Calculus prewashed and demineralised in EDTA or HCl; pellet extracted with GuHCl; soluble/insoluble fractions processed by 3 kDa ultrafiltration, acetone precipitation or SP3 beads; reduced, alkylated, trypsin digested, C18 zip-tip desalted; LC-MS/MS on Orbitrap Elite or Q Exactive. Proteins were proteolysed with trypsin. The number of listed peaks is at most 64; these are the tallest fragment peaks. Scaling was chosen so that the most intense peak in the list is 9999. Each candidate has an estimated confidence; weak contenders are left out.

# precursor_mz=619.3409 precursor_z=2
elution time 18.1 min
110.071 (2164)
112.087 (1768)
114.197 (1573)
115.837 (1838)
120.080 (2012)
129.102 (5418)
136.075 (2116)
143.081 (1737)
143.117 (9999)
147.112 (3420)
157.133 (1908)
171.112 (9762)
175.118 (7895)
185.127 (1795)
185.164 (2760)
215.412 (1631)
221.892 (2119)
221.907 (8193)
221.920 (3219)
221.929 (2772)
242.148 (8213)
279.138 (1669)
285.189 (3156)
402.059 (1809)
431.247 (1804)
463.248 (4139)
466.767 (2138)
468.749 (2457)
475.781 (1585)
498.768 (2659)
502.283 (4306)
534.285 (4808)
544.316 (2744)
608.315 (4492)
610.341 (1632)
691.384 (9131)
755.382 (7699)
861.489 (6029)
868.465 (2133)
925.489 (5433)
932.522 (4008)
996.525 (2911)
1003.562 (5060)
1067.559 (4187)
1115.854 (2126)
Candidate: AVAAGIFGTKM(ox)R
Est. probability: 99%
Molecular formula: C54H92N16O15S
Calculated monoisotopic mass: 1236.6649 Da
Mass error: +1.9 ppm
Intensity explained: 68%
Explained peaks:
175.118: y1
608.315: y5
755.382: y6
868.465: y7
925.489: y8
463.248: y8 2+
996.525: y9
498.768: y9 2+
1067.559: y10
534.285: y10 2+
171.112: b2
242.148: b3
544.316: y5-CH4SO
691.384: y6-CH4SO
861.489: y8-CH4SO
431.247: y8-CH4SO 2+
932.522: y9-CH4SO
466.767: y9-CH4SO 2+
1003.562: y10-CH4SO
502.283: y10-CH4SO 2+
143.117: a2
143.081: int AA
112.087: imm(R-NH3)
120.080: imm(F)